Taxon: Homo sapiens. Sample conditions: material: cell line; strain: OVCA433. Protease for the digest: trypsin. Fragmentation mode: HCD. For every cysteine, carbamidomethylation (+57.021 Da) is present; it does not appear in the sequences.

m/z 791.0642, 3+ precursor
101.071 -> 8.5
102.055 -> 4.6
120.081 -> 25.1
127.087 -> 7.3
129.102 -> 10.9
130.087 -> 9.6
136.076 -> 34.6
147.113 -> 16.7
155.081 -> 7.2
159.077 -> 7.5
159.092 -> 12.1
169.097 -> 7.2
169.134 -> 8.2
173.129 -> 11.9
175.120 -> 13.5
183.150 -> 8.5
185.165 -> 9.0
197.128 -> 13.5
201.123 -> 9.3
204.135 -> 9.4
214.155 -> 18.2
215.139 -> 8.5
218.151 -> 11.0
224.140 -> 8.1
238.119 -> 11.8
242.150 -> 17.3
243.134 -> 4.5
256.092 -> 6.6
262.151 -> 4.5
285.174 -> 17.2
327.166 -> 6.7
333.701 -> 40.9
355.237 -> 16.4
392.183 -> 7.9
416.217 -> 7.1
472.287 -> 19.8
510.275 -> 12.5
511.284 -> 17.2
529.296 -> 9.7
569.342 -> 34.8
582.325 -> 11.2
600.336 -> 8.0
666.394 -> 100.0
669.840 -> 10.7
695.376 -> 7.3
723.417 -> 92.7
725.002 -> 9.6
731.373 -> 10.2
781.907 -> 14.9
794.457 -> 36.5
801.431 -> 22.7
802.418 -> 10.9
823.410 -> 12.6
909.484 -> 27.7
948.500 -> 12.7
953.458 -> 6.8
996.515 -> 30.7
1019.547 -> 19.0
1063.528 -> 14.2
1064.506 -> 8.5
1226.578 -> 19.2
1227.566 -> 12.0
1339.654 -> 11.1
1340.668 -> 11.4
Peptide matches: {"ASGSLLAMWNGSSLSDAGPPPISR": "very high, 99%"}
Molecular formula: C102H163N29O34S
Monoisotopic mass: 2370.1638 Da
Mass error: +2.9 ppm
Share of listed intensity explained: 53%
Neutral mass: 2370.171 Da
Order taken from the database: A1-S2, G3-L5, W9-N10, G11-L14, P21-I22
Peak identities: y6 at 666.394 | y7 at 723.417 | y6^2 at 333.701 | y8 at 794.457 | y5 at 569.342 | y10 at 996.515 | y9 at 909.484 | y4 at 472.287 | b6-H2O at 511.284 | y5^2 at 285.174 | y1 at 175.120 | imm. W at 159.092 | internal SL-CO at 173.129 | y14 at 1340.668 | b7-H2O at 582.325 | b8 at 731.373 | b6 at 529.296 | internal SL at 201.123 | b7 at 600.336 | b2 at 159.077 | internal GP-CO at 127.087 | internal GP at 155.081 | b5 at 416.217 | y2 at 262.151